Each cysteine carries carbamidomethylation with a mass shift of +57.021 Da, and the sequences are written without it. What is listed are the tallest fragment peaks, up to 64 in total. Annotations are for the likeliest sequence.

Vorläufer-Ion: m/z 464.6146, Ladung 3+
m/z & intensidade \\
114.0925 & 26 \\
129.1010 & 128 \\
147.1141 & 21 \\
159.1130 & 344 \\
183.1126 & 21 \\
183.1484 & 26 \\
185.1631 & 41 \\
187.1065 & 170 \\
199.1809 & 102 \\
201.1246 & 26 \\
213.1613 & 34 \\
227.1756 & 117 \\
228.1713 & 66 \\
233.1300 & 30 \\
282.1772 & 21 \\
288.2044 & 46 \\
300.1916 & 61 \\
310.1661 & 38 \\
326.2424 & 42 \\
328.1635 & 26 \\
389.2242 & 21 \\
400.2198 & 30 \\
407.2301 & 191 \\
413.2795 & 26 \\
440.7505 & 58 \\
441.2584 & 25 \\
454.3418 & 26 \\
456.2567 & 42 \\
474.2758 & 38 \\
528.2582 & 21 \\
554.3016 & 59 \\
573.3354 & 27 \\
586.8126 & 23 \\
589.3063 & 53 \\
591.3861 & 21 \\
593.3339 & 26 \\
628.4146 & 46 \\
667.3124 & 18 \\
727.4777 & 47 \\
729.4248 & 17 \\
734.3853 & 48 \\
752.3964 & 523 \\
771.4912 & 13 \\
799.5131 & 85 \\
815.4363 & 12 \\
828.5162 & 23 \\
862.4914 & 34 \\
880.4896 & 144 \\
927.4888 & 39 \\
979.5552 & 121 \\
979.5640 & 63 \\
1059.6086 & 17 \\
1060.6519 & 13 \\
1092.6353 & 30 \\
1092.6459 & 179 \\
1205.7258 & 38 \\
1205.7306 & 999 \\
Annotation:
  129.1010 y1-H2O
  147.1141 y1
  159.1130 a2
  185.1631 int VL-CO
  187.1065 b2
  199.1809 int LL-CO
  213.1613 int VL
  227.1756 int LL
  228.1713 int VK
  282.1772 b3-H2O
  300.1916 b3
  326.2424 int VLL
  407.2301 y3
  413.2795 b4
  440.7505 y7++
  454.3418 int LLVK
  554.3016 y4
  734.3853 y6-H2O
  752.3964 y6
  862.4914 y7-H2O
  880.4896 y7
  979.5640 y8
  1092.6459 y9
  1205.7306 y10
Best hit: SVLLVKPTFPYK [almost certain]
Mods: none | Molecular formula: C69H110N14O16 | Error: -0.3 ppm | Share of listed intensity explained: 76% | Order not shown by the fragments: S1-V2, P7-T8, P10-Y11

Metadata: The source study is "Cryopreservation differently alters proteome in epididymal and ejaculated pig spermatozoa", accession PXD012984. In terms of species, the sample is from Sus scrofa domesticus. Recorded for this sample: material: spermatozoa. Digestion of the proteins employed trypsin. Instrument of acquisition: TripleTOF 5600.